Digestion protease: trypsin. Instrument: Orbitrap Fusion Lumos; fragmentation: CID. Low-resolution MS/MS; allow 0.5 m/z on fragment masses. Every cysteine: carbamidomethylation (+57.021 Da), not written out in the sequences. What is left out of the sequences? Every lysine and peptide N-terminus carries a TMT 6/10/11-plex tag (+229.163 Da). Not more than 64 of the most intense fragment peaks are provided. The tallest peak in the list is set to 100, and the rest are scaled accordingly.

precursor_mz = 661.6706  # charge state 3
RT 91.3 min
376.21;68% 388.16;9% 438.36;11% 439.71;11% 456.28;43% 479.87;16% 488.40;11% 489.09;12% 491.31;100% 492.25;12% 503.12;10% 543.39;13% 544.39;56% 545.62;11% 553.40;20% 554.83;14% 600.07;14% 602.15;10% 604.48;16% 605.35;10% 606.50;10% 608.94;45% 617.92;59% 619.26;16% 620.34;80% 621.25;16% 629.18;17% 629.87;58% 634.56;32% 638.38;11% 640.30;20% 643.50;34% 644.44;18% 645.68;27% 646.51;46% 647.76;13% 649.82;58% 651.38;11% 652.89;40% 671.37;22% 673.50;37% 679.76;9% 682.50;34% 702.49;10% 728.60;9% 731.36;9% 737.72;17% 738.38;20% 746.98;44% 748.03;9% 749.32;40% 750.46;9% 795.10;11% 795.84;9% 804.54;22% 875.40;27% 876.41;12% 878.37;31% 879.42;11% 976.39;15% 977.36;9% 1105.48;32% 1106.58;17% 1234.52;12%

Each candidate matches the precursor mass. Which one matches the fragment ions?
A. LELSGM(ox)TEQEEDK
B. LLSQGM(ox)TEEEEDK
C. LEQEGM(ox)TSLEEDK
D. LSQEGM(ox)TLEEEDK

Answer B: LLSQGM(ox)TEEEEDK.

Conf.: confident, 99%
Explained peaks:
mz,ion
491.31,y2
620.34,y3
376.21,y1
617.92,b9²⁺
544.39,b8-H2O²⁺
608.94,b9-H2O²⁺
746.98,b11²⁺
456.28,b2
749.32,y4
673.50,b10-H2O²⁺
682.50,b10²⁺
1105.48,b8
878.37,y5
875.40,b6
804.54,b12²⁺
671.37,b4
553.40,b8²⁺
1106.58,b8 isotope
621.25,y3 isotope
479.87,b7-H2O²⁺
976.39,b7
554.83,y7²⁺
543.39,b3
876.41,b6 isotope
1234.52,b9
492.25,y2 isotope
438.36,b6²⁺ or b2-H2O
439.71,y5²⁺
879.42,y5 isotope
750.46,y4 isotope
731.36,y4-H2O
977.36,b7 isotope